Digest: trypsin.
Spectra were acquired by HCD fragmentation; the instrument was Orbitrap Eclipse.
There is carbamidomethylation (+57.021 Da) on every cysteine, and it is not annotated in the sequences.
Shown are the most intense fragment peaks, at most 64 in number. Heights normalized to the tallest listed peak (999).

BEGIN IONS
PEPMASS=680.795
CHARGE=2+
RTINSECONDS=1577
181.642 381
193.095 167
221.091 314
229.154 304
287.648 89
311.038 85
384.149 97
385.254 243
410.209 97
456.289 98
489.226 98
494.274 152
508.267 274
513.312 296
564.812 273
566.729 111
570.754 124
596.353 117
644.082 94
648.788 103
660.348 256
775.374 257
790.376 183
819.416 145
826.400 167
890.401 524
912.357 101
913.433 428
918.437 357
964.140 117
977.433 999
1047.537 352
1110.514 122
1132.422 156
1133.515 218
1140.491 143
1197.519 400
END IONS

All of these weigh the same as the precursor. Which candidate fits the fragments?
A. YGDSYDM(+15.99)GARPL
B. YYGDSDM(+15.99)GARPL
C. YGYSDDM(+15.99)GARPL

C, peptide YGYSDDM(+15.99)GARPL.

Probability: 0.99
Fragment matches: y9 (977.433), y8 (890.401), y9-CH4SO (913.433), y11 (1197.519), b2 (221.091), y2 (229.154), y5 (513.312), y7 (775.374), y6 (660.348), y3 (385.254), y11-CH4SO (1133.515), y8-CH4SO (826.400), a2 (193.095), b10 (1132.422), y10 (1140.491), y10 2+ (570.754), y6-CH4SO (596.353), y4 (456.289), y9 2+ (489.226), b3 (384.149)